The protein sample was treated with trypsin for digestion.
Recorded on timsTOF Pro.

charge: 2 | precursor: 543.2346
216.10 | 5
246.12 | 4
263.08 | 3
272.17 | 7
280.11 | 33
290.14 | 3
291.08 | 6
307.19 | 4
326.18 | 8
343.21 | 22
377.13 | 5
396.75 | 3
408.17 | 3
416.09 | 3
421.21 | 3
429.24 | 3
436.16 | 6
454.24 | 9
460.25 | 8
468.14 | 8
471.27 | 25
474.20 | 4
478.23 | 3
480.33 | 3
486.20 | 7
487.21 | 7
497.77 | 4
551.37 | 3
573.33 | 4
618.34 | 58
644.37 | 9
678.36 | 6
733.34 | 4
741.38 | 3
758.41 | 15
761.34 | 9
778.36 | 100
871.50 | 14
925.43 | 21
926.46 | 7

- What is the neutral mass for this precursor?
  (m/z − 1.00728) × 2 = 1084.455 Da.

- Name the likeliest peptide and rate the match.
  - C[Carbamidomethyl]FC[Carbamidomethyl]FQAPR (0.99)

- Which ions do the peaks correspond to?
  272.17 = y2+, 343.21 = y3+, 471.27 = y4+, 618.34 = y5+, 778.36 = y6+, 925.43 = y7+, 468.14 = b3+, 326.18 = y3-NH3+, 454.24 = y4-NH3+, 761.34 = y6-NH3+, 280.11 = a2+, 436.16 = int C[Carbamidomethyl]FQ

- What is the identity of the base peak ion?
  The ion observed at m/z 778.36 is y6+. It represents the last 6 residues (CFQAPR), charge 1+.

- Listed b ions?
  b3.

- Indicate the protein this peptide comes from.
  Alpha-2-macroglobulin-like protein 1 (LOC113057409, A0A6P6L7T1, Carassius auratus), residues 89 to 96 (shared; other genes: 1).